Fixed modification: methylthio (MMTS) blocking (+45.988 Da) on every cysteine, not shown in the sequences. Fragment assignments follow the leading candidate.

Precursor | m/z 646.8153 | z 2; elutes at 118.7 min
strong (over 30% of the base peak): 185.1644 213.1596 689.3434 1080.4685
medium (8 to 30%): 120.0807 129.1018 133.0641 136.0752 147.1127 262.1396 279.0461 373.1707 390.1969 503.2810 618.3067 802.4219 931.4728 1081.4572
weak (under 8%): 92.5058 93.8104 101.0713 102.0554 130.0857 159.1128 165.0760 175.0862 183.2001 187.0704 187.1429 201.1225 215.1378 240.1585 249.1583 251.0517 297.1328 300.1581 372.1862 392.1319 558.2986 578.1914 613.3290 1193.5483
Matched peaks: immonium Q at 101.07; immonium E at 102.06; y1-H2O at 129.10; y1-NH3 at 130.09; y1 at 147.11; a2 at 185.16; int. AD at 187.07; b2 at 213.16; int. CE-CO at 251.05; y2 at 262.14; int. CE at 279.05; y3-H2O at 372.19; y3-NH3 at 373.17; y3 at 390.20; int. LCE at 392.13; y4 at 503.28; y5 at 618.31; y6 at 689.34; y7 at 802.42; y8 at 931.47; y9 at 1080.47; y10 at 1193.55
Candidate: VLCELADLQDK - secure, 99%
Molecular formula: C54H93N13O19S2; Theoretical neutral mass: 1291.6152 Da; Mass error: +0.6 ppm; Share of listed intensity explained: 73%; Bond coverage: 10 of 10; Protein match: T-complex protein 1 subunit alpha (TCP1, P17987); Location: 74-84; Neutral mass: 1291.616 Da; Stretches of unproven order: none

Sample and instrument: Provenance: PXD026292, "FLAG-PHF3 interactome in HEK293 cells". The specimen is from Homo sapiens. Digestion enzyme: trypsin. Note that the data were acquired on Q Exactive with HCD fragmentation.